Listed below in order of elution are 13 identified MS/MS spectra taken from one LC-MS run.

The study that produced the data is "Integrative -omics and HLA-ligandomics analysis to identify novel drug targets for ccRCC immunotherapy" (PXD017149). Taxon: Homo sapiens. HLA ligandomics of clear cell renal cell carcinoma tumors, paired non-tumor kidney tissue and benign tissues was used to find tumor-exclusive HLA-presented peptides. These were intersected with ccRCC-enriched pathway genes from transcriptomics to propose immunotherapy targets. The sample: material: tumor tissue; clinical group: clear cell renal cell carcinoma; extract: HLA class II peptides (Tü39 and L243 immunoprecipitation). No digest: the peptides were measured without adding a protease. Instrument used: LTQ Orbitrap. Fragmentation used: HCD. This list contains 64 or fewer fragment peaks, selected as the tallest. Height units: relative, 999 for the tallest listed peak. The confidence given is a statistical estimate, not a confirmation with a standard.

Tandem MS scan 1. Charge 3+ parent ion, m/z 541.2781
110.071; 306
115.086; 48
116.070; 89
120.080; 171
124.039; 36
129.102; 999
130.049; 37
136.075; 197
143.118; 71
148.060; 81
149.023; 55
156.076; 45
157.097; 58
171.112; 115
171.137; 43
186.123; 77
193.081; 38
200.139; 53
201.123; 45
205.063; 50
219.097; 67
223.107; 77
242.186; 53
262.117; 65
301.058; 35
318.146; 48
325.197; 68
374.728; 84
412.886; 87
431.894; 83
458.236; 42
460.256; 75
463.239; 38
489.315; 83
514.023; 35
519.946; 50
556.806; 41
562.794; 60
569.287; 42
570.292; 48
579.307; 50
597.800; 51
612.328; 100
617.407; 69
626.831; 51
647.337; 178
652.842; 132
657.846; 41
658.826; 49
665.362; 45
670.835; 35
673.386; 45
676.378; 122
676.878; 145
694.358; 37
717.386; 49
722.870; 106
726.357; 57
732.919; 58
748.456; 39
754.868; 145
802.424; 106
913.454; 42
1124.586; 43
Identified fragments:
193.08,y2
665.36,y6
802.42,y7
579.31,y10++
652.84,y11++
726.36,y12++
754.87,y13++
171.11,b2
318.15,b3
658.83,b11++
913.45,y8-NH3
694.36,y12-CH4SO++
722.87,y13-CH4SO++
143.12,a2
519.95,prec-CH4SO+++
110.07,H immonium
120.08,F immonium
Call: LGM(ox)FNIQHCKKLSS
P(correct): 0.99
Alternatives: none close

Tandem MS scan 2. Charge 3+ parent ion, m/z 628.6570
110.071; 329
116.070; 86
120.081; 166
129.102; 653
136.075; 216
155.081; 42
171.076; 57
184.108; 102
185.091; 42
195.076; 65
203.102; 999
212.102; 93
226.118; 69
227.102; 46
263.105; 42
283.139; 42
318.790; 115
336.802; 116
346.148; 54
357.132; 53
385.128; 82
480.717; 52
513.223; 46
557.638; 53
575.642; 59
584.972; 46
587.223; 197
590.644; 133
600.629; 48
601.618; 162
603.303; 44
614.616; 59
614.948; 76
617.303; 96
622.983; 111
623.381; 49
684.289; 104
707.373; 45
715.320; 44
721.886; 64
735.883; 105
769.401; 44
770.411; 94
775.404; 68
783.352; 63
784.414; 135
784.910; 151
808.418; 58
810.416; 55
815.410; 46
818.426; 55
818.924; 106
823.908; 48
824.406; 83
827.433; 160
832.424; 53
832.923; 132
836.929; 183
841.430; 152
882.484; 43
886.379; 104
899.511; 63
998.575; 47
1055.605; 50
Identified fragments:
203.10,y2
587.22,y6
715.32,y7
886.38,y9
808.42,y15++
836.93,y16++
590.64,y17+++
212.10,b2
899.51,b8
998.58,b9
1055.61,b10
841.43,b16++
185.09,y2-H2O
195.08,b2-NH3
769.40,b7-NH3
882.48,b8-NH3
832.42,b16-H2O++
832.92,b16-NH3++
184.11,a2
622.98,prec-NH3+++
155.08,int(PG)
385.13,int(GCSH)
110.07,H immonium
120.08,F immonium
Call: NPGTFRILVGNKGCSHPS
P(correct): 0.90
Alternatives: none close

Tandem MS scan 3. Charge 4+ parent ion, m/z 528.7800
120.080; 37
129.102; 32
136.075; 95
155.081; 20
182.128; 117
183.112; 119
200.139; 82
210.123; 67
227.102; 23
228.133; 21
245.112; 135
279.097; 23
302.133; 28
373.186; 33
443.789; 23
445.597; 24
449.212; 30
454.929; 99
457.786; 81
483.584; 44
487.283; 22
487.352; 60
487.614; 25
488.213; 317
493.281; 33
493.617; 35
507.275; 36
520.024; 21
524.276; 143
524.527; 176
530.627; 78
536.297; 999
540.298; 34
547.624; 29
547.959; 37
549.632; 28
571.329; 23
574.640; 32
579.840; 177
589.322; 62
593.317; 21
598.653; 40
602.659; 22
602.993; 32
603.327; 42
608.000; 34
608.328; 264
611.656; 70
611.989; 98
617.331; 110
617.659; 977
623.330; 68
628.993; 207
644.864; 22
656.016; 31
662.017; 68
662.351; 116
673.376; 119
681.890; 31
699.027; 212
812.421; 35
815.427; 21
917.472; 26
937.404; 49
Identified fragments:
245.11,y2
302.13,y3
579.84,y10++
536.30,y13+++
574.64,y14+++
628.99,y15+++
662.02,y16+++
228.13,b2
623.33,b15+++
227.10,y2-H2O
507.28,y9-NH3++
571.33,y10-NH3++
210.12,b2-H2O
373.19,b3-H2O
488.21,b4-H2O
937.40,b7-NH3
200.14,a2
524.28,prec-H2O++++
524.53,prec-NH3++++
155.08,int(GP)
279.10,int(YD)
449.21,int(YRE)
120.08,F immonium
136.08,Y immonium
662.35,y16+++ iso1
Call: QVYDYREKRARVVFGPE
P(correct): 0.90
Alternatives: none close

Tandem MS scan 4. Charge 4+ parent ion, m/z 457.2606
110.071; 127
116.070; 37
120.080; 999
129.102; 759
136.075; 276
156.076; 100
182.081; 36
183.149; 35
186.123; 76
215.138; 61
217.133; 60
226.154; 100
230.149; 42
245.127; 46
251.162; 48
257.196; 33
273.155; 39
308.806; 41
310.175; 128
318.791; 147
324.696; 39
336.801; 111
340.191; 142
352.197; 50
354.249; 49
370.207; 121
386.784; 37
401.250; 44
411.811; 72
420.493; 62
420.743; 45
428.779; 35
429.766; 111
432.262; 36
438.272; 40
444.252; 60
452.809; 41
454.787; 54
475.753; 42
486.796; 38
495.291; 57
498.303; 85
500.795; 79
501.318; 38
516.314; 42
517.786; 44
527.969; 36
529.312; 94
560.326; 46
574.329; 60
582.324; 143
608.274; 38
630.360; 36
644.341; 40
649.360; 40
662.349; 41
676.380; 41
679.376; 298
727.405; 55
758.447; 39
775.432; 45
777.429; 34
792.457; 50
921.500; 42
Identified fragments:
182.08,y1
310.18,y2
438.27,y3
495.29,y4
582.32,y5
679.38,y6
340.19,y6++
792.46,y7
921.50,y8
649.36,y11++
727.41,y13++
527.97,y14+++
560.33,y15+++
420.49,y15++++
245.13,b2
529.31,b5
676.38,b6
777.43,b7
517.79,b9++
574.33,b10++
662.35,y6-NH3
775.43,y7-NH3
217.13,a2
501.32,a5
186.12,int(KG)
226.15,int(PK)
230.15,int(TK)
257.20,int(KK)
273.16,int(SGK)
370.21,int(PSGK)
401.25,int(SGKK)
432.26,int(KGVF)
498.30,int(PSGKK)
630.36,int(PKGVFT)
120.08,F immonium
136.08,Y immonium
420.74,y15++++ iso1
Call: FPKGVFTKELPSGKKY
P(correct): 0.99
Alternatives: none close

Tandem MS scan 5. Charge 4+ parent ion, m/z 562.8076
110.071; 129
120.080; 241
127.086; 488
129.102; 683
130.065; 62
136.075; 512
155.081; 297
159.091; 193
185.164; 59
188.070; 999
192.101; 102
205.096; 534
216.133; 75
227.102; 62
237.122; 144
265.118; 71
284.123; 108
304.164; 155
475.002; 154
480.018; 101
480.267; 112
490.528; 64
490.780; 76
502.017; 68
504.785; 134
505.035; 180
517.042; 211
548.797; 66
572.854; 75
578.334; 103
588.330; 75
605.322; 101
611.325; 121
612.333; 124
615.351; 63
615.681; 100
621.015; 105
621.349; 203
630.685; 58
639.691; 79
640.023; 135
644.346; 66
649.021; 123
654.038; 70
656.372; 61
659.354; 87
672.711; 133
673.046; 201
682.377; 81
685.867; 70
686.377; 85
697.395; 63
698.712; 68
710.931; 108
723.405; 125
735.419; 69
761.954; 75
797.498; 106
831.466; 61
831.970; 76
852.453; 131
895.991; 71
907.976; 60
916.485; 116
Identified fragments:
205.10,y1
304.16,y2
831.97,y14++
698.71,y18+++
155.08,b2
284.12,b3
852.45,b16++
916.49,b17++
611.33,b17+++
649.02,b18+++
656.37,y5-NH3
907.98,b17-NH3++
127.09,a2
136.08,Y immonium
159.09,W immonium
Call: GPESSKKYAEAVTRAKQIVW
P(correct): 0.90
Alternatives: none close

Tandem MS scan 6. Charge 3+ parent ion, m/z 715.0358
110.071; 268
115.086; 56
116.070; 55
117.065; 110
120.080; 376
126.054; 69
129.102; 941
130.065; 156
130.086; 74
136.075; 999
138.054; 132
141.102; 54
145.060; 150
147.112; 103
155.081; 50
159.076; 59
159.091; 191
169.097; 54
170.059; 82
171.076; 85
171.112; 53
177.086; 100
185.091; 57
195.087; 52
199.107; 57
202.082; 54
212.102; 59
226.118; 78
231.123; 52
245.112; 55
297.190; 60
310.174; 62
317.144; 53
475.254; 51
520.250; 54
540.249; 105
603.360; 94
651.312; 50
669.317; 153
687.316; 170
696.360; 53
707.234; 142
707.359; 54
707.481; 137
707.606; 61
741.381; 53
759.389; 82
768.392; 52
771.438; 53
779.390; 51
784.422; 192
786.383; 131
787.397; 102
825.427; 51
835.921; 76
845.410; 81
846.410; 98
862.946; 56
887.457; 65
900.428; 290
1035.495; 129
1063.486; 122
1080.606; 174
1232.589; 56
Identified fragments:
147.11,y1
310.17,y2
784.42,y6
1080.61,y9
540.25,b5
687.32,b6
786.38,b7
900.43,b8
1063.49,b9
779.39,b14++
129.10,y1-H2O
130.09,y1-NH3
1035.50,a9
297.19,int(PAK)
475.25,int(PTLY)
120.08,F immonium
136.08,Y immonium
Call: RPDNGFVNYPAKPTLYYK
P(correct): 0.99
Alternatives: none close

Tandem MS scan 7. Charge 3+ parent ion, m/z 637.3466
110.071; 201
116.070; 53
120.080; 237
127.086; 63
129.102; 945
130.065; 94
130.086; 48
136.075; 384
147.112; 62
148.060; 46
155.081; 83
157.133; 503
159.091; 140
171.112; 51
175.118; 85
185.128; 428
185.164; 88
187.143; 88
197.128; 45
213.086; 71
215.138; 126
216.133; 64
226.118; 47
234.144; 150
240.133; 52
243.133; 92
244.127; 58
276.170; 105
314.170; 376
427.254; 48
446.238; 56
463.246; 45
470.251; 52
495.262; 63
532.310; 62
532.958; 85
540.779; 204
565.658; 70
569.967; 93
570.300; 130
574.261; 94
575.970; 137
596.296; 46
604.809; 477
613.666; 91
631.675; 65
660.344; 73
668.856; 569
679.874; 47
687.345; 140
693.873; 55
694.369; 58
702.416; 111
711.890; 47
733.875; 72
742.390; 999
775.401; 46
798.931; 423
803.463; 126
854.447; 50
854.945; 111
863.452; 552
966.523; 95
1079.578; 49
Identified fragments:
175.12,y1
540.78,y10++
604.81,y11++
668.86,y12++
742.39,y13++
798.93,y14++
532.96,y14+++
863.45,y15++
575.97,y15+++
613.67,y16+++
185.13,b2
314.17,b3
427.25,b4
702.42,b6
687.35,y6-NH3
596.30,y11-NH3++
660.34,y12-NH3++
733.88,y13-NH3++
854.45,y15-H2O++
854.95,y15-NH3++
157.13,a2
631.68,prec-NH3+++
215.14,int(LE-CO)
243.13,int(LE)
276.17,int(FK)
120.08,F immonium
Call: ALEIFKQASAFSRASQR
P(correct): 0.90
Alternatives: none close

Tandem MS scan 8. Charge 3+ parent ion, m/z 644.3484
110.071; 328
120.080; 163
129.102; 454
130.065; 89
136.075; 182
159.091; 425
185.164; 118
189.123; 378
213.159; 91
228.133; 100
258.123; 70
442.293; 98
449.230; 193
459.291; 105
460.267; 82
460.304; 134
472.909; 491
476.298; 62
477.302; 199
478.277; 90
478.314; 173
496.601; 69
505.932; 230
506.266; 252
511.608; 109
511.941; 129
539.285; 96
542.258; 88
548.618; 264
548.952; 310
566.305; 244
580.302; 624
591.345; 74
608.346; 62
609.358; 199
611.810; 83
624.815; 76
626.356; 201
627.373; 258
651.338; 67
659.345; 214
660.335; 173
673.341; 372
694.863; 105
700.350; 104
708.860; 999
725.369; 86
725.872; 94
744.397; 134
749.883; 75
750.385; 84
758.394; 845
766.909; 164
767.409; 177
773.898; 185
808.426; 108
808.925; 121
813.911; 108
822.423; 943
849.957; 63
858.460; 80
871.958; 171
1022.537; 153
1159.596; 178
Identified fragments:
189.12,y2
1022.54,b9
1159.60,b10
580.30,b10++
673.34,b11++
708.86,b12++
758.39,b13++
822.42,b14++
871.96,b15++
700.35,b12-NH3++
749.88,b13-NH3++
813.91,b14-NH3++
185.16,int(VL-CO)
213.16,int(VL)
228.13,int(VQ)
258.12,int(WA)
110.07,H immonium
136.08,Y immonium
159.09,W immonium
750.39,b13-NH3++ iso1
Call: PPPRPVYTNHWAVQVLG
P(correct): 0.90
Alternatives: none close

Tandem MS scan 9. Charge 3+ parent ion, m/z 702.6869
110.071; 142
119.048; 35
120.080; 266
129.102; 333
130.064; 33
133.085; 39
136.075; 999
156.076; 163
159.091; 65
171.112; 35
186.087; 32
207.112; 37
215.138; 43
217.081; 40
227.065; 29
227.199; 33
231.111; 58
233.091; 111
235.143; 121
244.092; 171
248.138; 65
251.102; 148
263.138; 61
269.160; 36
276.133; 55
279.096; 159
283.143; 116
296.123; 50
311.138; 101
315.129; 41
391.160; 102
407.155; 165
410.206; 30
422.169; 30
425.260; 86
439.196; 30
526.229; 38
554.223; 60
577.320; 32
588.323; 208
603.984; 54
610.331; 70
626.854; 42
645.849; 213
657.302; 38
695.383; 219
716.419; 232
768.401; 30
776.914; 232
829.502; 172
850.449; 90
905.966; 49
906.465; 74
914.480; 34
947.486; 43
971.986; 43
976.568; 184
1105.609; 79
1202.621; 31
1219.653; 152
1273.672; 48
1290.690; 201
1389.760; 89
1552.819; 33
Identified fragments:
156.08,y1
269.16,y2
425.26,y3
588.32,y4
716.42,y5
829.50,y6
976.57,y7
1105.61,y8
1219.65,y9
610.33,y9++
1290.69,y10
645.85,y10++
1389.76,y11
695.38,y11++
1552.82,y12
776.91,y12++
850.45,y13++
914.48,y14++
971.99,y15++
279.10,b2
407.16,b3
554.22,b4
1202.62,y9-NH3
1273.67,y10-NH3
768.40,y12-NH3++
905.97,y14-NH3++
251.10,a2
526.23,a4
171.11,int(VA)
186.09,int(AN)
235.14,int(YV-CO)
244.09,int(DQ)
248.14,int(QF-CO)
263.14,int(YV)
276.13,int(QF)
283.14,int(FY-CO)
311.14,int(FY)
315.13,int(ANE)
391.16,int(DQF)
410.21,int(FYV)
439.20,int(QFY)
110.07,H immonium
120.08,F immonium
136.08,Y immonium
906.47,y14-NH3++ iso1
Call: YDQFYVANEFLKYRLH
P(correct): 0.99
Alternatives: none close

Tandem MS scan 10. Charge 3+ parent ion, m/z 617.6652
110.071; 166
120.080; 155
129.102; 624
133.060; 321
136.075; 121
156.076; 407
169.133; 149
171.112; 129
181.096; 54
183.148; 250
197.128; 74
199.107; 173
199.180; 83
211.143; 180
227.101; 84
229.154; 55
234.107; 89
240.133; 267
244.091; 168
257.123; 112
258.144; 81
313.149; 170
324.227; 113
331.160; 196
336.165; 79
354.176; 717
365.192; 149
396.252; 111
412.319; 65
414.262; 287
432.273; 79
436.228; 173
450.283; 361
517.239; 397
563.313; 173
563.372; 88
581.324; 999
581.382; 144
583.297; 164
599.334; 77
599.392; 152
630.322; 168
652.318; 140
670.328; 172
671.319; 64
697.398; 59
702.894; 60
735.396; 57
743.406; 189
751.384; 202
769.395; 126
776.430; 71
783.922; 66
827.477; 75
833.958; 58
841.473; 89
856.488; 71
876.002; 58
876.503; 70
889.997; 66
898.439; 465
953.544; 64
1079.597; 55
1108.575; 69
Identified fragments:
156.08,y1
257.12,y2
354.18,y3
517.24,y4
630.32,y5
743.41,y6
856.49,y7
953.54,y8
365.19,b3
436.23,b4
583.30,b5
670.33,b6
769.40,b7
898.44,b8
1108.58,b10
336.17,y3-H2O
652.32,b6-H2O
751.38,b7-H2O
324.23,int(PLL)
110.07,H immonium
120.08,F immonium
136.08,Y immonium
Call: NLHAFSVEPLLIYPTH
P(correct): 0.99
Alternatives: none close

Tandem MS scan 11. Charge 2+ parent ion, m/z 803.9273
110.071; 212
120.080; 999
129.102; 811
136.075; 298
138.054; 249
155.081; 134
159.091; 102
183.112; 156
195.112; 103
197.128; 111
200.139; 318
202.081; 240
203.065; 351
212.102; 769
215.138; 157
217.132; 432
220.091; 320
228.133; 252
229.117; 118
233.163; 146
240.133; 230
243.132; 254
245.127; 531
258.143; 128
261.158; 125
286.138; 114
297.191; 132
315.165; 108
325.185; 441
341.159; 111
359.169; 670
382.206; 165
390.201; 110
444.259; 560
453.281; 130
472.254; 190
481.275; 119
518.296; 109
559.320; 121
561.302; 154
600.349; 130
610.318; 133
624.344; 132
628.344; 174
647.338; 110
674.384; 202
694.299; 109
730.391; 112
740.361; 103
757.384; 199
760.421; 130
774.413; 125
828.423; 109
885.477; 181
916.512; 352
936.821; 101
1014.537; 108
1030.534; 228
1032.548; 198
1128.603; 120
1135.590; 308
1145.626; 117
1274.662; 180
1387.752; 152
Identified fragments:
220.09,y2
1135.59,y10
730.39,y13++
245.13,b2
359.17,b3
472.25,b4
628.34,b6
757.38,b7
885.48,b8
1032.55,b9
1145.63,b10
1274.66,b11
1387.75,b12
202.08,y2-H2O
203.07,y2-NH3
315.17,y3-H2O
341.16,b3-H2O
740.36,b7-NH3
1014.54,b9-H2O
1128.60,b10-NH3
217.13,a2
444.26,a4
600.35,a6
200.14,int(NI-CO)
212.10,int(PN)
215.14,int(LE-CO)
228.13,int(NI)
229.12,int(VE)
233.16,int(FL-CO)
240.13,int(EK-H2O)
243.13,int(LE)
258.14,int(EK)
261.16,int(FL)
286.14,int(GVE)
325.19,int(PNI)
382.21,int(PNIG)
390.20,int(FLE)
481.28,int(PNIGV)
518.30,int(EKFL)
610.32,int(PNIGVE)
120.08,F immonium
Call: FPNIGVEKFLELNS
P(correct): 0.99
Alternatives: none close

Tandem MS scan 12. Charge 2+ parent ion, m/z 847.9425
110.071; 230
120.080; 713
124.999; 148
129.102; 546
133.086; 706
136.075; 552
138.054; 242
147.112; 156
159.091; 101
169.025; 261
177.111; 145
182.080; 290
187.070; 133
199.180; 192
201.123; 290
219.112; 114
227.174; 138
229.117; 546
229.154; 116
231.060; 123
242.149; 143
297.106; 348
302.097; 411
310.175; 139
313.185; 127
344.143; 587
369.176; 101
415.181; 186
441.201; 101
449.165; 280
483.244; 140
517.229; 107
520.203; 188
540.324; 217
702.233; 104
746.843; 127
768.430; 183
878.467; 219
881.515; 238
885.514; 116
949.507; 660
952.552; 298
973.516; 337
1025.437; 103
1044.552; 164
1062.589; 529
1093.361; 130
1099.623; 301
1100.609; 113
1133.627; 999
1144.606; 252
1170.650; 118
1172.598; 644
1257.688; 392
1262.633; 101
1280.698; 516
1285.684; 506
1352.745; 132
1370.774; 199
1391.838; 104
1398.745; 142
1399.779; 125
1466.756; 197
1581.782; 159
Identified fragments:
182.08,y1
297.11,y2
878.47,y7
949.51,y8
1062.59,y9
1133.63,y10
1280.70,y11
1466.76,y13
1581.78,y14
229.12,b2
344.14,b3
415.18,b4
1044.55,b10
1172.60,b11
1285.68,b12
201.12,a2
1144.61,a11
1257.69,a12
187.07,int(DA)
199.18,int(LL-CO)
219.11,int(AF)
227.17,int(LL)
231.06,int(DD)
242.15,int(QL)
302.10,int(DDA)
313.19,int(AQL)
449.17,int(DDAF)
120.08,F immonium
136.08,Y immonium
Call: IDDAFALARAQLLDY
P(correct): 0.99
Alternatives: none close

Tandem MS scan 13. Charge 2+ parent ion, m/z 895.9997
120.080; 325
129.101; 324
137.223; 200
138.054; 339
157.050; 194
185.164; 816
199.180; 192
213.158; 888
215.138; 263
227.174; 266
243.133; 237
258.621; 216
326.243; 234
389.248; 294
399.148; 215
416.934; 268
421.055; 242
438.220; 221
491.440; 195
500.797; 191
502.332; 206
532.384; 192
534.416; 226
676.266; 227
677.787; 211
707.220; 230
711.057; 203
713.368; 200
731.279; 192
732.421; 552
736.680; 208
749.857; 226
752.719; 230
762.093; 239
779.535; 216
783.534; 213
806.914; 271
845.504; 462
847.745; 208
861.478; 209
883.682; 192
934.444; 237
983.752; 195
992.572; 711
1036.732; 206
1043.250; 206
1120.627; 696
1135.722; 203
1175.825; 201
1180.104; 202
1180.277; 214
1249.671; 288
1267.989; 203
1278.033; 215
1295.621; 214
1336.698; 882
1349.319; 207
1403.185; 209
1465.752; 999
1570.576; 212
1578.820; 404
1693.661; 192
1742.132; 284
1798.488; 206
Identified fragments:
389.25,y3
502.33,y4
732.42,y6
845.50,y7
992.57,y8
1120.63,y9
1249.67,y10
1336.70,y11
1465.75,y12
1578.82,y13
213.16,b2
326.24,b3
185.16,a2
199.18,int(LL-CO)
215.14,int(LT)
227.17,int(LL)
243.13,int(LE)
120.08,F immonium
Call: VLLESEQFLTELTRL
P(correct): 0.99
Alternatives: none close